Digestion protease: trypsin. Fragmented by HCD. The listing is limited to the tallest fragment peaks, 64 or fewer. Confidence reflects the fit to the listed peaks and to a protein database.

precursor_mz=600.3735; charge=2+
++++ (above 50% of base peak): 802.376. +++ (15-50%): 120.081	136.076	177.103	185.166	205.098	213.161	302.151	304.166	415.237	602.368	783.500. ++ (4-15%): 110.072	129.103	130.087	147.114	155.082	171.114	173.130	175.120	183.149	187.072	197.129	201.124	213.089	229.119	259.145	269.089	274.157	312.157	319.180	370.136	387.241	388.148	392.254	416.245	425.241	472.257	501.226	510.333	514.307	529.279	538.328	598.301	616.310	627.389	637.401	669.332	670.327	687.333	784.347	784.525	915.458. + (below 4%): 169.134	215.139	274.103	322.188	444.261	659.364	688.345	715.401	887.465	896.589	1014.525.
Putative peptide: GFVLPDVILVK
Chance of being right: 99%
Monoisotopic mass: 1198.7325 Da
Explained intensity: 29%
Cleavages seen: 5 of 10
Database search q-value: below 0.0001
Order taken from the database: G1-F2, D6-V10
Fragment matches: imm F (120.081), y(1)-H2O (129.103), y(1)-NH3 (130.087), y(1) (147.114), a(2) (177.103), b(2) (205.098), b(3) (304.166), internal-PDV (312.157), y(7)++ (392.254), internal-VLPD (425.241), b(5) (514.307), internal-PDVIL (538.328), y(7) (783.500), y(8) (896.589)